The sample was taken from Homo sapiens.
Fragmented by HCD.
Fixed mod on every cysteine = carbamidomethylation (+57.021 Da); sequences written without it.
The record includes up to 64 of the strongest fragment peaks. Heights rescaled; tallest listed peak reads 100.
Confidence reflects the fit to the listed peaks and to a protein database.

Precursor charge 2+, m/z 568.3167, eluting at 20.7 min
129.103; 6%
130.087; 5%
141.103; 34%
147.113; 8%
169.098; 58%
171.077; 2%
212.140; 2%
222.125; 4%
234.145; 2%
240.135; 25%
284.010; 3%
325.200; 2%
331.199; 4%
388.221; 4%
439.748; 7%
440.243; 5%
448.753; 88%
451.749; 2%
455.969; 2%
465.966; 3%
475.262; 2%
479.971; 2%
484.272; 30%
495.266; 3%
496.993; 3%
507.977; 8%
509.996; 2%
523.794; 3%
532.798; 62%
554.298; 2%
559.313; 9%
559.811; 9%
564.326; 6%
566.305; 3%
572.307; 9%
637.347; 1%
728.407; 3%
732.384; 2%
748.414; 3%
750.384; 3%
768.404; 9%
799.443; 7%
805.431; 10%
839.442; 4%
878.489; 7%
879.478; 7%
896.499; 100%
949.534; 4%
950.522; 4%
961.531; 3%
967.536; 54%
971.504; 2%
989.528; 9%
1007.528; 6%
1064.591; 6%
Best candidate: APAPARPSGPSK [almost certain]
Chemical formula: C49H82N16O15
Monoisotopic mass: 1134.6146 Da
Precursor error: +3.8 ppm
Cleavages seen: 10 of 11
Ion assignments: y9 at 896.499 | y9^2+ at 448.753 | y11^2+ at 532.798 | b2 at 169.098 | y10 at 967.536 | a2 at 141.103 | y10^2+ at 484.272 | b3 at 240.135 | b9 at 805.431 | precursor-H2O^2+ isotope at 559.811 | precursor-H2O^2+ at 559.313 | b11 at 989.528 | y6 at 572.307 | y1 at 147.113 | y9-NH3 at 879.478 | y9-H2O at 878.489 | y9-H2O^2+ at 439.748 | y8 at 799.443 | y11 at 1064.591 | b6 at 564.326 | y1-H2O at 129.103 | y9-NH3^2+ at 440.243 | y1-NH3 at 130.087 | y4 at 388.221 | b3-H2O at 222.125 | y3 at 331.199 | y10-H2O at 949.534 | y7 at 728.407 | a11 at 961.531 | internal PARPSG at 566.305 | y11-H2O^2+ at 523.794 | b11^2+ at 495.266 | b8 at 748.414 | internal PAR at 325.200 | a3 at 212.140 | b11-H2O at 971.504 | y10-H2O^2+ at 475.262 | y6-H2O at 554.298 | b10^2+ at 451.749 | y2 at 234.145